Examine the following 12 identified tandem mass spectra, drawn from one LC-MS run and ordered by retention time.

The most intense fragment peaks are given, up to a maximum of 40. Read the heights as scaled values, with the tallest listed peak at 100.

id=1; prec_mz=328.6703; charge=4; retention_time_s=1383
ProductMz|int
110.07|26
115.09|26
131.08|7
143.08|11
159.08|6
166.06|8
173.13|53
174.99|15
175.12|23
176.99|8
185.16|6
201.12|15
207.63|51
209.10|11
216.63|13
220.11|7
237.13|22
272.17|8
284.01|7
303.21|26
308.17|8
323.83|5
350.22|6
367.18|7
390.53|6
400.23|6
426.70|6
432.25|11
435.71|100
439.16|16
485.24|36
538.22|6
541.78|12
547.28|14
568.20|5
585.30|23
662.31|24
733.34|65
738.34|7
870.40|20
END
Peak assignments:
y1 +R: 175.12
y2 +K: 303.21
y3 +E: 432.25
y3++: 216.63
y4 +D: 547.28
y5 +D: 662.31
y6 +A: 733.34
y6++: 367.18
y7 +H: 870.40
y7++: 435.71
y8++ +V: 485.24
y8+++: 323.83
y9++ +L: 541.78
y10++ +S: 585.30
y10+++: 390.53
b2 +AA: 143.08
y3-H2O++: 207.63
y7-H2O++: 426.70
a2: 115.09
int. AS-CO: 131.08
int. AS: 159.08
int. SL-CO: 173.13
int. SL: 201.12
int. HA: 209.10
int. VH: 237.13
int. VHA: 308.17
int. LVH: 350.22
int. HADD: 439.16
Imm-H: 110.07
Putative IDs:
1. AASLVHADDEKR (confidence 99%)
Species: Homo sapiens

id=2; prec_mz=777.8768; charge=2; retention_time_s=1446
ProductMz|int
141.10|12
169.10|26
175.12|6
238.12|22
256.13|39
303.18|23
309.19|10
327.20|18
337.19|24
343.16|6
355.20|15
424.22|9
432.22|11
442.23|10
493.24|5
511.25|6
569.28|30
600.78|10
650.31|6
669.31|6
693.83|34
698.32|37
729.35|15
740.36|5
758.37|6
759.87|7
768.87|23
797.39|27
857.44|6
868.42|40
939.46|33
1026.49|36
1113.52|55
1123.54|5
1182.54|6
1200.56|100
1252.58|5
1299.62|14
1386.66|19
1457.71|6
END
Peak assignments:
y1 +R: 175.12
y2 +Q: 303.18
y3 +E: 432.22
y4 +H: 569.28
y5 +E: 698.32
y6 +V: 797.39
y7 +A: 868.42
y8 +A: 939.46
y9 +S: 1026.49
y10 +S: 1113.52
y11 +S: 1200.56
y11++: 600.78
y12 +V: 1299.62
y12++: 650.31
y13 +S: 1386.66
y13++: 693.83
y14 +A: 1457.71
y14++: 729.35
b2 +PA: 169.10
b3 +S: 256.13
b4 +V: 355.20
b5 +S: 442.23
b9: 758.37
b10 +V: 857.44
b12 +EH: 1123.54
b13 +E: 1252.58
y11-H2O: 1182.54
b3-H2O: 238.12
b4-H2O: 337.19
b5-H2O: 424.22
b6-H2O: 511.25
b8-H2O: 669.31
b9-H2O: 740.36
a2: 141.10
a4: 327.20
precursor-H2O++: 768.87
Putative IDs:
1. PASVSSSAAVEHEQR (confidence 99%)
Species: Homo sapiens

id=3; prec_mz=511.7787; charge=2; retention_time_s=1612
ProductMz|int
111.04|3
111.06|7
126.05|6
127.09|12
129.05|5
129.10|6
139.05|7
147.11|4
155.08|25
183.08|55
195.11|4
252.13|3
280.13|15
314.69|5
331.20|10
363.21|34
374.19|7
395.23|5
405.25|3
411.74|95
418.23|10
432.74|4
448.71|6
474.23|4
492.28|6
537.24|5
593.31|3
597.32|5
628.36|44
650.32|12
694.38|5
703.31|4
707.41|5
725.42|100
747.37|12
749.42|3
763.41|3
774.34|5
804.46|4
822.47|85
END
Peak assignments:
y1 +K: 147.11
y3 +PS: 331.20
y4 +S: 418.23
y6 +PI: 628.36
y6++: 314.69
y7 +P: 725.42
y7++: 363.21
y8 +P: 822.47
y8++: 411.74
y1-H2O: 129.10
y7-H2O: 707.41
y8-H2O: 804.46
b2-H2O: 183.08
b3-H2O: 280.13
b5-H2O: 474.23
int. GP-CO: 127.09
int. GP: 155.08
int. PP: 195.11
int. GPP: 252.13
int. PPIS: 395.23
int. PPPI: 405.25
int. PPPIS: 492.28
Putative IDs:
1. [+42.0106]-TGPPPISPSK (confidence 99%)
Species: Homo sapiens

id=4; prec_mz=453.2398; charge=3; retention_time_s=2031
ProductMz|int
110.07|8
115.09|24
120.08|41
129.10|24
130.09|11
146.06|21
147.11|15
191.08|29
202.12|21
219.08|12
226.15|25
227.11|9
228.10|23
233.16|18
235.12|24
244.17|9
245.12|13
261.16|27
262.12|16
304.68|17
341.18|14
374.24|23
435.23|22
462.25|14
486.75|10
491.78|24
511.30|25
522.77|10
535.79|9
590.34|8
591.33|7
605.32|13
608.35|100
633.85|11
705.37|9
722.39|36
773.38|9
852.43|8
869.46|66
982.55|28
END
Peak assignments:
y1 +K: 147.11
y2 +N: 261.16
y3 +L: 374.24
y4 +H: 511.30
y5 +P: 608.35
y5++: 304.68
y6 +N: 722.39
y7 +F: 869.46
y7++: 435.23
y8 +I: 982.55
y8++: 491.78
b2 +MS: 219.08
y1-H2O: 129.10
y1-NH3: 130.09
y5-NH3: 591.33
y6-NH3: 705.37
y7-NH3: 852.43
y10-NH3++: 605.32
a2: 191.08
int. SR[+0.9840]-H2O: 227.11
int. PH: 235.12
int. SR[+0.9840]: 245.12
int. FN: 262.12
int. NPHL: 462.25
Imm-H: 110.07
Imm-F: 120.08
Putative IDs:
1. MSR[+0.9840]IFNPHLNK (confidence 99%)
Species: Homo sapiens

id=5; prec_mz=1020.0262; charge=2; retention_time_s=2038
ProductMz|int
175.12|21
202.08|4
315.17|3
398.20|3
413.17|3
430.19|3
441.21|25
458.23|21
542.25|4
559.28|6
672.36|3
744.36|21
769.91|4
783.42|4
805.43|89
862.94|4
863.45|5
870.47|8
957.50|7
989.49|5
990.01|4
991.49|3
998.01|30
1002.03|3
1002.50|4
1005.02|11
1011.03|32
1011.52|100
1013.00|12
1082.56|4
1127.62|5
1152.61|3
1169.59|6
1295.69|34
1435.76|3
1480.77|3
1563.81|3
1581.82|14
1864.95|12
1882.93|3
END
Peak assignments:
y1 +R: 175.12
y4 +PGE: 458.23
y5 +T: 559.28
y6 +L: 672.36
y8 +PT: 870.47
y9 +S: 957.50
y13: 1295.69
y15++ +SR: 769.91
y16++ +A: 805.43
y17++ +D: 862.94
b2 +NS: 202.08
b3 +L: 315.17
b4 +D: 430.19
b7 +ASR: 744.36
b11: 1082.56
b12 +S: 1169.59
b15 +PTL: 1480.77
b16 +T: 1581.82
b19 +PGE: 1864.95
y4-NH3: 441.21
y5-NH3: 542.25
b4-NH3: 413.17
b16-H2O: 1563.81
precursor-H2O++: 1011.03
precursor-NH3++: 1011.52
y17++ M+1: 863.45
Putative IDs:
1. NSLDASRPAGLSPTLTPGER (confidence 99%)
Species: Homo sapiens

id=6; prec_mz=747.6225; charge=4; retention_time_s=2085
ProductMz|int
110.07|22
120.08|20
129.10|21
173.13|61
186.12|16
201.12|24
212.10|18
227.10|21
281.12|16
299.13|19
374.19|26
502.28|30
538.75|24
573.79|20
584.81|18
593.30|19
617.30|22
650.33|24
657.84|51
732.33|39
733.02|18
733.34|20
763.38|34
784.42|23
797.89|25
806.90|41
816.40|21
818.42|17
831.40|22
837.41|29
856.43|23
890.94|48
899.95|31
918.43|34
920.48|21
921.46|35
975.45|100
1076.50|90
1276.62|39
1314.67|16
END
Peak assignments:
y4: 502.28
y5 +D: 617.30
y6 +D: 732.33
y7 +V: 831.40
y8 +S: 918.43
y9 +G: 975.45
y10 +T: 1076.50
y10++: 538.75
y12 +SI: 1276.62
y16++: 837.41
y18++ +PA: 921.46
y21+++ +EPE: 733.02
b2 +SL: 201.12
b8: 920.48
b10++ +PE: 573.79
b12 +PA: 1314.67
b12++: 657.84
b14++ +PN: 763.38
b15++ +S: 806.90
b16++ +V: 856.43
b17++ +S: 899.95
y1-H2O: 129.10
b15-H2O++: 797.89
b17-H2O++: 890.94
a2: 173.13
int. GK: 186.12
int. PN: 212.10
int. EP: 227.10
int. PNS-H2O: 281.12
int. PNS: 299.13
Imm-H: 110.07
Imm-F: 120.08
Putative IDs:
1. SLGKNYKEPEPAPNSVSITGSVDDHFAK (confidence 99%)
Species: Homo sapiens

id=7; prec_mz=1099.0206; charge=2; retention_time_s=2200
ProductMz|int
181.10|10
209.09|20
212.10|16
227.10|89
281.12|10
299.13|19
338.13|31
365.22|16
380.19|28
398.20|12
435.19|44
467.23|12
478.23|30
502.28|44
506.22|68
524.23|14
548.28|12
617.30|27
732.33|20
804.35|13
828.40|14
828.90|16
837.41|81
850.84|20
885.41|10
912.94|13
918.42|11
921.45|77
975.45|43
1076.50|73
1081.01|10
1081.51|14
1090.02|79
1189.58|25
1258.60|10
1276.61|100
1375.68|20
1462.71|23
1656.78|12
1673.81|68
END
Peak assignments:
y3 +FAK: 365.22
y4 +H: 502.28
y5 +D: 617.30
y6 +D: 732.33
y8 +SV: 918.42
y9 +G: 975.45
y10 +T: 1076.50
y11 +I: 1189.58
y12 +S: 1276.61
y13 +V: 1375.68
y14 +S: 1462.71
y16 +PN: 1673.81
y16++: 837.41
y18++ +PA: 921.45
b2 +EP: 227.10
b5 +EPA: 524.23
y12-H2O: 1258.60
y16-NH3: 1656.78
y16-H2O++: 828.40
y16-NH3++: 828.90
y18-NH3++: 912.94
b2-H2O: 209.09
b3-H2O: 338.13
b4-H2O: 435.19
b5-H2O: 506.22
b8-H2O: 804.35
precursor-H2O++: 1090.02
int. PN: 212.10
int. PNS-H2O: 281.12
int. PNS: 299.13
int. PAPN: 380.19
int. PNSV: 398.20
int. PAPNS: 467.23
Putative IDs:
1. EPEPAPNSVSITGSVDDHFAK (confidence 99%)
Species: Homo sapiens

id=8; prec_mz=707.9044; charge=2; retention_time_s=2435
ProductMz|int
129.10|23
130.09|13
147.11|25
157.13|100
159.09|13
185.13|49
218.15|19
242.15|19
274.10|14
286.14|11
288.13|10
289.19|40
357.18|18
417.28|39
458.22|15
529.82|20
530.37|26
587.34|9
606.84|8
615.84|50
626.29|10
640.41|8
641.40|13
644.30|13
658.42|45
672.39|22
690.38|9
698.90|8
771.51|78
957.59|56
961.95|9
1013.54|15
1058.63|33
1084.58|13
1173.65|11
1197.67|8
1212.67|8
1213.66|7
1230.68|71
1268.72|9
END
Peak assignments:
y1 +K: 147.11
y2 +A: 218.15
y3 +A: 289.19
y4 +K: 417.28
y6 +QI: 658.42
y7 +L: 771.51
y8 +W: 957.59
y9 +T: 1058.63
y9++: 529.82
y10 +D: 1173.65
y10++: 587.34
y11 +G: 1230.68
y11++: 615.84
y12++ +L: 672.39
b2 +AL: 185.13
b3 +G: 242.15
b4 +D: 357.18
b5 +T: 458.22
b6 +W: 644.30
b11: 1197.67
y1-H2O: 129.10
y1-NH3: 130.09
y6-NH3: 641.40
y11-H2O: 1212.67
y11-NH3: 1213.66
y11-H2O++: 606.84
b6-H2O: 626.29
a2: 157.13
precursor-H2O++: 698.90
int. GDT: 274.10
int. LGD: 286.14
int. TW: 288.13
Imm-W: 159.09
Putative IDs:
1. ALGDTWLQIKAAK (confidence 99%)
Species: Homo sapiens

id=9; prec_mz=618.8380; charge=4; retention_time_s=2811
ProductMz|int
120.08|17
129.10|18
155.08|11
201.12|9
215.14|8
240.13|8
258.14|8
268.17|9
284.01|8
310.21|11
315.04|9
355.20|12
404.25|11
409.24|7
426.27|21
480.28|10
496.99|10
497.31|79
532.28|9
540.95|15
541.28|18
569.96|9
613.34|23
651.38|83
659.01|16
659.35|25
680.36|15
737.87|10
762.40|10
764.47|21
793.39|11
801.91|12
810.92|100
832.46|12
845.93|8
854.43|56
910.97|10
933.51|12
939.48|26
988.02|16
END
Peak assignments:
y3 +KEK: 404.25
y5 +FE: 680.36
y13++: 762.40
y14++ +P: 810.92
y14+++: 540.95
y15++ +S: 854.43
y15+++: 569.96
y16++ +L: 910.97
y18++ +PG: 988.02
y18+++: 659.01
y1-H2O: 129.10
y2-H2O: 258.14
y14-H2O++: 801.91
y15-NH3++: 845.93
b4-H2O: 409.24
b5-H2O: 480.28
int. PG: 155.08
int. LS: 201.12
int. LT: 215.14
int. PGL: 268.17
int. PGLS: 355.20
Imm-F: 120.08
y14+++ M+1: 541.28
y18+++ M+1: 659.35
Putative IDs:
1. [+42.0106]-GLTLAPGLSPARPLFGSDFEKEK (confidence 90%)
Species: Homo sapiens

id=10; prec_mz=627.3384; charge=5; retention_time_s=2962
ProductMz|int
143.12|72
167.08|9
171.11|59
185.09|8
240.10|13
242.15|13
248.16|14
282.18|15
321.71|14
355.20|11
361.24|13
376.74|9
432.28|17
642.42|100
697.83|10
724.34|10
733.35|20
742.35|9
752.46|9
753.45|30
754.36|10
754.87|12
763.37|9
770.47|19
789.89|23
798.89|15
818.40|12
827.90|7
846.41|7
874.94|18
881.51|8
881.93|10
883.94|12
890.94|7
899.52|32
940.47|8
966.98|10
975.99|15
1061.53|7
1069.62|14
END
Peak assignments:
y2 +TK: 248.16
y3 +L: 361.24
y4 +A: 432.28
y6 +PL: 642.42
y6++: 321.71
y7 +Q: 770.47
y8 +E: 899.52
y10 +GL: 1069.62
b2 +AV: 171.11
b3 +A: 242.15
b17++: 883.94
b19++ +PS: 975.99
y7-H2O: 752.46
y7-NH3: 753.45
y7-H2O++: 376.74
y8-H2O: 881.51
b16-H2O++: 818.40
b17-H2O++: 874.94
b19-H2O++: 966.98
a2: 143.12
int. PS-H2O: 167.08
int. PS: 185.09
int. PLA: 282.18
int. PSLG: 355.20
Putative IDs:
1. AVAPTMSLHGSHLYTSLPSLGLEQPLALTK (confidence 90%)
Species: Homo sapiens

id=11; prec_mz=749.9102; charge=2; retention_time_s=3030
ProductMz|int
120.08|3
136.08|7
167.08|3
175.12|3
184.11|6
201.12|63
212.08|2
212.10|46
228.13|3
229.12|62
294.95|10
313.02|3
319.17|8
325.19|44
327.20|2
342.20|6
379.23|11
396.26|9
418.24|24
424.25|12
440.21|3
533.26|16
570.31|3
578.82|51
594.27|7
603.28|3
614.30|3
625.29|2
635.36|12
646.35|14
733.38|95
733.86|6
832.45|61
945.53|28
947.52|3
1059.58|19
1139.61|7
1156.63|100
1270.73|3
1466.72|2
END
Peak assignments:
y1 +R: 175.12
y3 +SG: 319.17
y4 +V: 418.24
y5 +D: 533.26
y6 +L: 646.35
y7 +S: 733.38
y8 +V: 832.45
y9 +L: 945.53
y10 +N: 1059.58
y11 +P: 1156.63
y11++: 578.82
y12++ +L: 635.36
b2 +DI: 229.12
b3 +L: 342.20
y11-NH3: 1139.61
a2: 201.12
int. PN-CO: 184.11
int. PN: 212.10
int. NL: 228.13
int. LPN: 325.19
int. NLV: 327.20
int. PNLV: 424.25
Putative IDs:
1. DILPNLVSLDVSGR at M+1 (confidence 90%)
Species: Homo sapiens

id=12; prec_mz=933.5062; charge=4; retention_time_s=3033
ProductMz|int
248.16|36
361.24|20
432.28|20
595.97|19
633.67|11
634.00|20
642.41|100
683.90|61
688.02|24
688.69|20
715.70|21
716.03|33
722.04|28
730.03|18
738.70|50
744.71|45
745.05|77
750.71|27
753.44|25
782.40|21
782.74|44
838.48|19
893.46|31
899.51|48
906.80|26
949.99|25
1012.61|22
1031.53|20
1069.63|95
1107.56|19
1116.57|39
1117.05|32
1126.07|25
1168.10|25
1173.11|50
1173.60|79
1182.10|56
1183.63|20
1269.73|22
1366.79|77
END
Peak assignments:
y2 +TK: 248.16
y3 +L: 361.24
y4 +A: 432.28
y6 +PL: 642.41
y8 +EQ: 899.51
y9 +L: 1012.61
y10 +G: 1069.63
y12 +SL: 1269.73
y13 +P: 1366.79
y13++: 683.90
b15++: 782.40
b19+++: 688.69
y7-NH3: 753.44
y22-NH3++: 1173.11
Putative IDs:
1. SPIERAVAPTM[+15.9949]SLHGSHLYTSLPSLGLEQPLALTK (confidence 90%)
Species: Homo sapiens

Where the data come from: The material is from Homo sapiens. Cleavage enzyme: trypsin. Fragmented by HCD.